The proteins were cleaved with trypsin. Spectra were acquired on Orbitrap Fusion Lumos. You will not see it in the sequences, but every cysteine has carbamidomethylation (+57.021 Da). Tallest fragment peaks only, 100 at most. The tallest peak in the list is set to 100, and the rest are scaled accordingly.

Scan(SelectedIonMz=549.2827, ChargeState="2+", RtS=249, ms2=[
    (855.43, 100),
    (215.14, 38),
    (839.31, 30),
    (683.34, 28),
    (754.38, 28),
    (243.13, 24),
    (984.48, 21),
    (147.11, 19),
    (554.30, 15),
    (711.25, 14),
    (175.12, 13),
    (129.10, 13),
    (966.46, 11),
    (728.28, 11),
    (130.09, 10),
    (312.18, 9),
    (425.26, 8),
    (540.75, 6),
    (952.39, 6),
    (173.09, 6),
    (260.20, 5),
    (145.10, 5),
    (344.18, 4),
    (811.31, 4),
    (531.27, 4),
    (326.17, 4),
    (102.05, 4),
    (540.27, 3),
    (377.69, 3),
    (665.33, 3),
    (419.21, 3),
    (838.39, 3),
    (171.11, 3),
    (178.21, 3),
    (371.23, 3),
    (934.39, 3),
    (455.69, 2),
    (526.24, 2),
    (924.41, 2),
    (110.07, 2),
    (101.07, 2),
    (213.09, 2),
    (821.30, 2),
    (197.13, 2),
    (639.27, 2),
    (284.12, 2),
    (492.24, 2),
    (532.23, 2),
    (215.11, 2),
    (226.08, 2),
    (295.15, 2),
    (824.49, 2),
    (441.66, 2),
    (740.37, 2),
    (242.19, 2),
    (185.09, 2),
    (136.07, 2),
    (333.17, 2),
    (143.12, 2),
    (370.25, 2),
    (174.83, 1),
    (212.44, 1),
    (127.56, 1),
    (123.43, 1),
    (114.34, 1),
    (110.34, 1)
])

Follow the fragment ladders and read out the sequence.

The precursor's neutral mass is 1096.551 Da, given m/z 549.2827 and charge 2+.

Start at 19.018 (water plus a proton) and follow the y series from the C-terminus:
y1 175.12: +156.10 = R
y2 312.18: +137.06 = H
y3 425.26: +113.08 = L/I
y4 554.30: +129.04 = E
y5 683.34: +129.04 = E
y6 754.38: +71.04 = A
y7 855.43: +101.05 = T
y8 984.48: +129.05 = E
From the final y ion to the full peptide (MH+): 113.08 = L/I

b series | from N-terminus | start H+ (1.007):
b2 243.13: +242.12 = a gap that may be E + L/I, or K + N (this step gives no order)
b3 344.18: +101.05 = T

Match: LETAEEIHR, calculated mass 1096.551 Da. These steps cannot tell L from I.

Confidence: confident
Ions assigned:
102.05  imm E
110.07  imm H
145.10  internal TA-CO
173.09  internal TA
175.12  y1
215.14  a2
243.13  b2
295.15  y2-NH3
312.18  y2
326.17  b3-H2O
333.17  y5-H2O²⁺
344.18  b3
377.69  y6²⁺
419.21  y7-H2O²⁺
425.26  y3
526.24  b5-H2O
540.27  parent-H2O²⁺
554.30  y4
665.33  y5-H2O
683.34  y5
754.38  y6
855.43  y7
966.46  y8-H2O
984.48  y8